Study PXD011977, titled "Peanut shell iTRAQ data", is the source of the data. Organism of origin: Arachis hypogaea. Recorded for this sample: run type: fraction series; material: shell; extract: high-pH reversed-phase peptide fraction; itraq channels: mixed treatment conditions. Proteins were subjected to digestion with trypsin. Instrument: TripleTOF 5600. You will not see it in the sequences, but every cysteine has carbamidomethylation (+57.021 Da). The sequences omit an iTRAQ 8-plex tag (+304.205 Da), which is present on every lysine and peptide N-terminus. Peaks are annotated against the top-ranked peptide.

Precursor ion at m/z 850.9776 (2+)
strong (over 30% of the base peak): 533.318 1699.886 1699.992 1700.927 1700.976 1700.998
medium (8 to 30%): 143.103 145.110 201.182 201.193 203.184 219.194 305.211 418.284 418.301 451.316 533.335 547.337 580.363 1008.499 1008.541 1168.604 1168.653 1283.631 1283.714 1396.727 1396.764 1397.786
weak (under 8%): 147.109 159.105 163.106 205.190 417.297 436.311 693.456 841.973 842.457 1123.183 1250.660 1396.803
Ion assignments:
mz,ion
451.316,y1 +K
580.363,y2 +E
693.456,y3 +L
1168.653,y8
418.301,b1 +L
533.318,b2 +N[Deamidated]
1008.499,b7
1250.660,b9 +LE
841.973,prec-H2O++
842.457,prec-NH3++
1700.976,prec
Candidate: LN[Deamidated]SATTDLEK
Match confidence: firm
Mods: deamidation on N2
Monoisotopic mass: 1699.9454 Da
Mass error: -2.8 ppm
Share of listed intensity explained: 32%
Backbone bonds with an ion: 5 of 9
Order not fixed by the main ion series: S3-D7